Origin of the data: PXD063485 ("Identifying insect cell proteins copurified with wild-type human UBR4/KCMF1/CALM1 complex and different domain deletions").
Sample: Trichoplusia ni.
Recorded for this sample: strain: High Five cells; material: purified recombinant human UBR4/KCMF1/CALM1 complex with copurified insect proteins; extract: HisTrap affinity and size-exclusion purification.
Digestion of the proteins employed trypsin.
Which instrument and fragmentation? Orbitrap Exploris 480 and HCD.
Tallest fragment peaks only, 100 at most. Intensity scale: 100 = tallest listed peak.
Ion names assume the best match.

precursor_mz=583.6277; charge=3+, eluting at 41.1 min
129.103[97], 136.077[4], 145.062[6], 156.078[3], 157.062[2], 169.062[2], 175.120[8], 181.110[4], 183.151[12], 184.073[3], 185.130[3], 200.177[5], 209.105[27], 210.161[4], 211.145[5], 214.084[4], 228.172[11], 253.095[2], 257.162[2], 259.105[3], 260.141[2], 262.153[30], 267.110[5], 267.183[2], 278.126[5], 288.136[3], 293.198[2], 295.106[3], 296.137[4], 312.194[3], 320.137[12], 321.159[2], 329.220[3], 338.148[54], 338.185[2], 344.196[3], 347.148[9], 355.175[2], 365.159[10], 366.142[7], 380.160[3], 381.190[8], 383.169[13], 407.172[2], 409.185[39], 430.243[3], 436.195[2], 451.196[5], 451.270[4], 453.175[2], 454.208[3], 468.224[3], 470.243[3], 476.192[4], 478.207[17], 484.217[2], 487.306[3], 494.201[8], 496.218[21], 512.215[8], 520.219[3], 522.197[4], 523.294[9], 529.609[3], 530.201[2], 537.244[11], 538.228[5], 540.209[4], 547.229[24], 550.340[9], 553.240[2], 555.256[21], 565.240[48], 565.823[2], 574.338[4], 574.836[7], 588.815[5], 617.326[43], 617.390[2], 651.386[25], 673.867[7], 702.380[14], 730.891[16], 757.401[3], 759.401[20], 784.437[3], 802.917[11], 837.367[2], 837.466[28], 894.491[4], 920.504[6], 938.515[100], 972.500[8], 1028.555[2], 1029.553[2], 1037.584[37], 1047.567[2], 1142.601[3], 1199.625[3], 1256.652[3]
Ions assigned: 175.120 [y1], 262.153 [y2], 523.294 [y10++], 588.815 [y11++], 617.326 [y12++], 673.867 [y13++], 702.380 [y14++], 730.891 [y15++], 759.401 [y16++], 802.917 [y17++], 145.062 [b2], 757.401 [y7-NH3], 1028.555 [y10-NH3], 214.084 [b3-H2O], 555.256 [b8-H2O], 1029.553 [y10-NH3 13C]
Ranking:
* GSSGGGLGMGTLGALRDSR - firm
PTMs: none; Precursor error: -1.3 ppm; Share of listed intensity explained: 20%; Cleavages seen: 10 of 18; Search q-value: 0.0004; Taxon: Trichoplusia ni; Observed mass: 1747.861 Da